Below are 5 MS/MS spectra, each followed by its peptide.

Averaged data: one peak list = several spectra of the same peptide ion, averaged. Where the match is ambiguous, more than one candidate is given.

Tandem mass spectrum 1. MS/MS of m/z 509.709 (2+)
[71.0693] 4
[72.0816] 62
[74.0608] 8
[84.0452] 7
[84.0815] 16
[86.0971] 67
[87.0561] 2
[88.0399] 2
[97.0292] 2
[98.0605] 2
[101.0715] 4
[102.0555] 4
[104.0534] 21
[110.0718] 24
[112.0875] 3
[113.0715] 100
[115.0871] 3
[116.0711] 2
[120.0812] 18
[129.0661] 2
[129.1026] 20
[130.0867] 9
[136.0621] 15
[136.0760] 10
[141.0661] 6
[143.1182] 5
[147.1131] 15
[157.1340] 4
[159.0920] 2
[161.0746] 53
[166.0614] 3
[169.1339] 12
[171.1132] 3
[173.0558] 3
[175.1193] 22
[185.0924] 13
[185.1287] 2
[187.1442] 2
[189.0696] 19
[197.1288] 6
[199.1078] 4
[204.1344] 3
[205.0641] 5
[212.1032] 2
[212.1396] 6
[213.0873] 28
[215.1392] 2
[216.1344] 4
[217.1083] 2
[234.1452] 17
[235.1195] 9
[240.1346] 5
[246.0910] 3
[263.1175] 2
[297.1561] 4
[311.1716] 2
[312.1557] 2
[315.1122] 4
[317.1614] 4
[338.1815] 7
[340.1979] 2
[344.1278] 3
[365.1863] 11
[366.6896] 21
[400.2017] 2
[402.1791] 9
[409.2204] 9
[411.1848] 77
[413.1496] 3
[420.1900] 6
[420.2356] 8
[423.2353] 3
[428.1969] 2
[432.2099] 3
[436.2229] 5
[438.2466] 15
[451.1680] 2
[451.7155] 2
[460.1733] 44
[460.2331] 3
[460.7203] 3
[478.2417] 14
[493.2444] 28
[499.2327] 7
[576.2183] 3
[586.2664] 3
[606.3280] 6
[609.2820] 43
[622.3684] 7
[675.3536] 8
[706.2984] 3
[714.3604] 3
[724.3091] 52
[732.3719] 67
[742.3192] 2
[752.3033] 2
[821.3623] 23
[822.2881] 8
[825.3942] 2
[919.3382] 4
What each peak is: 147.1131 y1 | 234.1452 y2 | 365.1863 y3 | 436.2229 y4 | 493.2444 y5 | 606.3280 y6 | 189.0696 b2 | 246.0910 b3 | 129.1026 y1-H2O | 130.0867 y1-NH3 | 216.1344 y2-H2O | 675.3536 y7-H3PO4 | 338.1815 y7-H3PO4++ | 732.3719 y8-H3PO4 | 366.6896 y8-H3PO4++ | 432.2099 y9-H3PO4++ | 315.1122 b4-H3PO4 | 428.1969 b5-H3PO4 | 161.0746 a2 | 460.7203 precursor-H3PO4++ | 84.0815 imm(K-NH3) | 86.0971 imm(L/I) | 104.0534 imm(M)
Assignment: GMGS(+79.97)LGAMSK
Match probability: 0.99

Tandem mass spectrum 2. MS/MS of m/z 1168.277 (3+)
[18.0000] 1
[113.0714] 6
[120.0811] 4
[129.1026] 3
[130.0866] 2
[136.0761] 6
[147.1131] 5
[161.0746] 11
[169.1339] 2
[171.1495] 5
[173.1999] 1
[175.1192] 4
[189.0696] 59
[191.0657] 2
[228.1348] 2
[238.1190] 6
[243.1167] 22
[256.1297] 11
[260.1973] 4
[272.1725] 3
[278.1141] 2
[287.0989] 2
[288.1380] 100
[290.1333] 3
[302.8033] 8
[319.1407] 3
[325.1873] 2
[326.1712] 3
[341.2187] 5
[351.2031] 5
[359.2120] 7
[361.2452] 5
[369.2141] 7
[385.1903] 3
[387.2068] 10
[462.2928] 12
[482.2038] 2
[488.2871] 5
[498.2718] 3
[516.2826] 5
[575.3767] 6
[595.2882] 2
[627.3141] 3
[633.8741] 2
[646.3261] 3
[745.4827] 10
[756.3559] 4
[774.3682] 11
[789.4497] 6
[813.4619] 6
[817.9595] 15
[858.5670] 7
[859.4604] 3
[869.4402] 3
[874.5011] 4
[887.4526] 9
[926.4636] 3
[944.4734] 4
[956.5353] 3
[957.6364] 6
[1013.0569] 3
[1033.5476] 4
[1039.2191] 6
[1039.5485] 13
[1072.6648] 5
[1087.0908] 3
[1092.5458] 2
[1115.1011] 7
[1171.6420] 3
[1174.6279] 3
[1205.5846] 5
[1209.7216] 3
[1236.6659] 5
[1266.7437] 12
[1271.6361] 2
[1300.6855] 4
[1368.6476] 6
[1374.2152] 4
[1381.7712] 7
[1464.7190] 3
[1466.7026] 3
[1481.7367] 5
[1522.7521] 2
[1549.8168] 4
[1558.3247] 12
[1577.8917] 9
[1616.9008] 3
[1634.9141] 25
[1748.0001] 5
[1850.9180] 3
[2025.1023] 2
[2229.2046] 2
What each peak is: 147.1131 y1 | 260.1973 y2 | 361.2452 y3 | 462.2928 y4 | 575.3767 y5 | 745.4827 y7 | 858.5670 y8 | 957.6364 y9 | 1072.6648 y10 | 1209.7216 y11 | 1266.7437 y12 | 633.8741 y12++ | 1381.7712 y13 | 1577.8917 y15 | 789.4497 y15++ | 1634.9141 y16 | 817.9595 y16++ | 1748.0001 y17 | 874.5011 y17++ | 1087.0908 y20++ | 1236.6659 y23++ | 189.0696 b2 | 288.1380 b3 | 387.2068 b4 | 1464.7190 b28++ | 129.1026 y1-H2O | 130.0866 y1-NH3 | 1616.9008 y16-H2O | 1549.8168 y29-H2O++ | 1850.9180 b17-H2O | 161.0746 a2 | 359.2120 a4 | 238.1190 internal PGT-H2O | 256.1297 internal PGT | 369.2141 internal PGTL | 516.2826 internal PGTLF | 120.0811 imm(F) | 136.0761 imm(Y)
Assignment: GMVVPGTLFEELGFN(+0.98)YIGPVDGHDVLGLITTLK
Match probability: 0.99

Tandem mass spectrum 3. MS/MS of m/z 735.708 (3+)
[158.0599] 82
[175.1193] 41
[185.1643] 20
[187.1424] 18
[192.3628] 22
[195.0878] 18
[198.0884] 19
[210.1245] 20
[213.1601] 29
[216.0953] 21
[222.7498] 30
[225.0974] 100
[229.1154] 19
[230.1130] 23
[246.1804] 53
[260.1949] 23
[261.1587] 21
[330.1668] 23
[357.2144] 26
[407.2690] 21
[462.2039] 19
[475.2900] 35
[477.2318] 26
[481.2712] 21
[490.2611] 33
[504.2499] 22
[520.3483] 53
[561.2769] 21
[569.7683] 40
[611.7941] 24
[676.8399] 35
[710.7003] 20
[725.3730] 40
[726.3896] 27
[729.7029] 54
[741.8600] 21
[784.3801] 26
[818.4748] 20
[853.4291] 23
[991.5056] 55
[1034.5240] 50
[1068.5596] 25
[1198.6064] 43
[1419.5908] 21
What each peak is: 246.1804 y2 | 475.2900 y4 | 725.3730 y6 | 853.4291 y7 | 1198.6064 y10 | 1034.5240 y19++ | 225.0974 b2 | 504.2499 b10++ | 569.7683 b11++ | 676.8399 b13++ | 784.3801 b15++ | 357.2144 y3-NH3 | 611.7941 b12-NH3++ | 729.7029 precursor-H2O+++ | 198.0884 internal QS-H2O | 216.0953 internal QS | 230.1130 internal TQ
Assignment: HSGIGRENGVMTLQSYTQVK
Match probability: 0.90

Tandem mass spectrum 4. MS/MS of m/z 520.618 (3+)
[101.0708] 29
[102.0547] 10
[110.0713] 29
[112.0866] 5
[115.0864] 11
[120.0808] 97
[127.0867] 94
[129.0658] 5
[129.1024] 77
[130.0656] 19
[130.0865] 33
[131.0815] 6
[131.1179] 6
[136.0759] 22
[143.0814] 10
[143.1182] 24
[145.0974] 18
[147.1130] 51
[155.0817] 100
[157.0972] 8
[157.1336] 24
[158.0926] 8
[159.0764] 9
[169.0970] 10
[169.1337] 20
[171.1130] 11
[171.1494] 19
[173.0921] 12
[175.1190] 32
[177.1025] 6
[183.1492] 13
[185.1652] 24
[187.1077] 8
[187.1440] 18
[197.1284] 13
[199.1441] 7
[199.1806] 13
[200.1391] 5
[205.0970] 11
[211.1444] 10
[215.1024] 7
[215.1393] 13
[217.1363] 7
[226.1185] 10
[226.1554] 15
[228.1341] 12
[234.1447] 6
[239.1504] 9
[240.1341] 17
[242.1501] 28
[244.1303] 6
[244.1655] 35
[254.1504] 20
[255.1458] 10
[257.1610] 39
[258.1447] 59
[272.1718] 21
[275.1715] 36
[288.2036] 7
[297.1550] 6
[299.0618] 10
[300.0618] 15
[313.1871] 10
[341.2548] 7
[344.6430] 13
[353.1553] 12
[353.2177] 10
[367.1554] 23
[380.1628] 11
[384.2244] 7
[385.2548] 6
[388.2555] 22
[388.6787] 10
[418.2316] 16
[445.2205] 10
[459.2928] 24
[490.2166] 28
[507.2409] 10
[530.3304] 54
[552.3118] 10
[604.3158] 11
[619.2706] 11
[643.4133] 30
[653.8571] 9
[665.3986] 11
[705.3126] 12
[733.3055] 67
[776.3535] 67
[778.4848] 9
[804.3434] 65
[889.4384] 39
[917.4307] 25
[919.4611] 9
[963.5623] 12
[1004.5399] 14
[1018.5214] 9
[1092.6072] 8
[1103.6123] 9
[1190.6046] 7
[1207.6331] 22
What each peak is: 147.1130 y1 | 275.1715 y2 | 388.2555 y3 | 459.2928 y4 | 530.3304 y5 | 643.4133 y6 | 1207.6331 y11 | 604.3158 y11++ | 653.8571 y12++ | 155.0817 b2 | 254.1504 b3 | 353.2177 b4 | 619.2706 b6 | 733.3055 b7 | 804.3434 b8 | 917.4307 b9 | 129.1024 y1-H2O | 130.0865 y1-NH3 | 257.1610 y2-H2O | 258.1447 y2-NH3 | 1190.6046 y11-NH3 | 127.0867 a2 | 226.1554 a3 | 705.3126 a7 | 776.3535 a8 | 889.4384 a9 | 115.0864 internal AA-CO | 143.0814 internal AA | 169.1337 internal PV-CO | 171.1494 internal VV-CO | 197.1284 internal PV | 199.1441 internal VV | 242.1501 internal LQ | 313.1871 internal ALQ | 384.2244 internal AALQ | 101.0708 imm(Q) | 102.0547 imm(E)
Assignment: GPVVDENALIAALQK with a sodium ion in place of a proton (+21.982 Da) (unlocalised)
Match probability: 0.99

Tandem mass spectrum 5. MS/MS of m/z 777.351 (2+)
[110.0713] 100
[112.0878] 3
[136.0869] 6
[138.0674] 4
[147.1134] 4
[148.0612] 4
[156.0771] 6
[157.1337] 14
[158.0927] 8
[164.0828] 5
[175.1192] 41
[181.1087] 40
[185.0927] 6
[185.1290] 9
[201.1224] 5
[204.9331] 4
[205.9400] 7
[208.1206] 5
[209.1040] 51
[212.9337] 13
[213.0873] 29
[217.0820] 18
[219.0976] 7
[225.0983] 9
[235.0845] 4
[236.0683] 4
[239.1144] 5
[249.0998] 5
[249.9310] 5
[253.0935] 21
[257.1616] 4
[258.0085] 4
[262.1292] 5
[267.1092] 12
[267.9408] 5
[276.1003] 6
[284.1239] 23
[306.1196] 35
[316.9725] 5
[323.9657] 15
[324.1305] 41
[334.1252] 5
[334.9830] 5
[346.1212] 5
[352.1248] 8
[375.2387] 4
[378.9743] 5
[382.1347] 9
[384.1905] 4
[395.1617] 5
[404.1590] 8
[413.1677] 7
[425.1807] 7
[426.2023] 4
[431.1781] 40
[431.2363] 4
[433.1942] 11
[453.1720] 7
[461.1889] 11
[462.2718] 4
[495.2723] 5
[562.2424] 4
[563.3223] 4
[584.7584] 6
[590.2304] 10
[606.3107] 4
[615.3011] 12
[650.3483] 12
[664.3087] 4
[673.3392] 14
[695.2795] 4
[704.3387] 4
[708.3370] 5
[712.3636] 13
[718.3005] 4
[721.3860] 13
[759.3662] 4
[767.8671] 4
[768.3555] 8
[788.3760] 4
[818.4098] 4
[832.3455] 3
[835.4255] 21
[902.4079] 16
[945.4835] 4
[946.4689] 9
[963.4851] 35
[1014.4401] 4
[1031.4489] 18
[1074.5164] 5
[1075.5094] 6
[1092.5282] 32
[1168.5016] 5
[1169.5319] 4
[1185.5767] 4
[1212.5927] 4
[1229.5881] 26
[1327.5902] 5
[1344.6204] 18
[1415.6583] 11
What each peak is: 175.1192 y1 | 375.2387 y3 | 462.2718 y4 | 563.3223 y5 | 650.3483 y6 | 721.3860 y7 | 209.1040 b2 | 324.1305 b3 | 461.1889 b4 | 590.2304 b5 | 718.3005 b6 | 158.0927 y1-NH3 | 257.1616 y2-NH3 | 818.4098 y8-H2O | 946.4689 y9-H2O | 1075.5094 y10-H2O | 1327.5902 y12-H2O | 664.3087 y12-H2O++ | 306.1196 b3-H2O | 181.1087 a2 | 433.1942 a4 | 562.2424 a5 | 768.3555 precursor-H2O++ | 382.1347 internal DHE | 453.1720 internal ADHE | 110.0713 imm(H) | 112.0878 imm(R-NH3)
Assignment: HADHEQN(+0.98)ASTSTVR
Match probability: 0.99

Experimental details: The origin of the sample is Escherichia coli. Peptides were fragmented with HCD.